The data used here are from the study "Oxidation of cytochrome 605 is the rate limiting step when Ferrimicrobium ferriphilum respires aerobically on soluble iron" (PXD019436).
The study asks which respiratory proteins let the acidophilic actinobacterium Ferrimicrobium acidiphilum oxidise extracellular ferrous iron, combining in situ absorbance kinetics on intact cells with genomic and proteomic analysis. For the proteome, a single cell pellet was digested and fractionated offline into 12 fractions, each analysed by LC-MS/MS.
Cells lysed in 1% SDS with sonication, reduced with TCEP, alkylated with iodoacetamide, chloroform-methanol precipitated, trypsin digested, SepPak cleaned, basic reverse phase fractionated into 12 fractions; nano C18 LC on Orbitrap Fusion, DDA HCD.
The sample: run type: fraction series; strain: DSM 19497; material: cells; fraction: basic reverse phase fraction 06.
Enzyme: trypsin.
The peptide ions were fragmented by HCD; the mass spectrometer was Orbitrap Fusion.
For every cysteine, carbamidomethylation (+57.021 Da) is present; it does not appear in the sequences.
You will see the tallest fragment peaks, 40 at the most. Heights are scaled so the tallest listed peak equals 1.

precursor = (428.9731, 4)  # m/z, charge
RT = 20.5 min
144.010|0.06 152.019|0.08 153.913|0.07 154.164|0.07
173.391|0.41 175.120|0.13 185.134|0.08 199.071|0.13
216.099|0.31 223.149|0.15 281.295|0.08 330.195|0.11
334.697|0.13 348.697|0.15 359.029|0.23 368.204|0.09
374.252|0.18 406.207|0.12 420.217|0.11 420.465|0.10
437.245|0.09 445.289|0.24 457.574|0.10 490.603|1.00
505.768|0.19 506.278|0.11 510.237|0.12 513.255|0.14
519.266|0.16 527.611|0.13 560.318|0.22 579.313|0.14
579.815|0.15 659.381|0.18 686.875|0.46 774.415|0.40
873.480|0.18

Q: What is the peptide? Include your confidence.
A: NEPSKFHVDVDAAKR
Match confidence: 99%

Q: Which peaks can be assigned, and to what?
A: {"490.603": "y_13^3", "686.875": "y_12^2", "774.415": "y_7", "216.099": "a_2", "445.289": "y_4", "560.318": "y_5", "505.768": "y_9^2", "374.252": "y_3", "659.381": "y_6", "873.480": "y_8", "223.149": "y_4^2", "579.815": "y_10^2 iso1", "579.313": "y_10^2", "175.120": "y_1", "330.195": "y_6^2", "368.204": "y_13^4", "437.245": "y_8^2"}